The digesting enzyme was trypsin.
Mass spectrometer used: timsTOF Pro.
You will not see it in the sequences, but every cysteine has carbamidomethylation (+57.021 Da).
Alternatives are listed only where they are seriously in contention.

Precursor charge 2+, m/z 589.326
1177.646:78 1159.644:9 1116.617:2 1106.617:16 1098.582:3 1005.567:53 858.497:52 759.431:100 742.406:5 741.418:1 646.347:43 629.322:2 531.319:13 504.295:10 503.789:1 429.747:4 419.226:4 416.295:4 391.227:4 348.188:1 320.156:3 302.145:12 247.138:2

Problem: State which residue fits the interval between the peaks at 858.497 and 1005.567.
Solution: The peaks are 147.070 apart, matching phenylalanine (F) with residue mass 147.068.

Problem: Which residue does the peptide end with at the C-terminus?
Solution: R, that is, arginine.

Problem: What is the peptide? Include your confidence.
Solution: ATFVLDDLKR
P(correct): 99%

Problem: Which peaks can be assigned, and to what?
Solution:
ion	m/z
y3	416.30
y4	531.32
y5	646.35
y6	759.43
y7	858.50
y8	1005.57
y9	1106.62
b3	320.16
b4	419.23
y6-H2O	741.42
y6-NH3	742.41
b3-H2O	302.15
b6-H2O	629.32
precursor	1177.65
internal TFV	348.19

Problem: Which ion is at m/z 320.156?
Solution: That peak, m/z 320.156, is b3: the first 3 residues (ATF), charge 1+.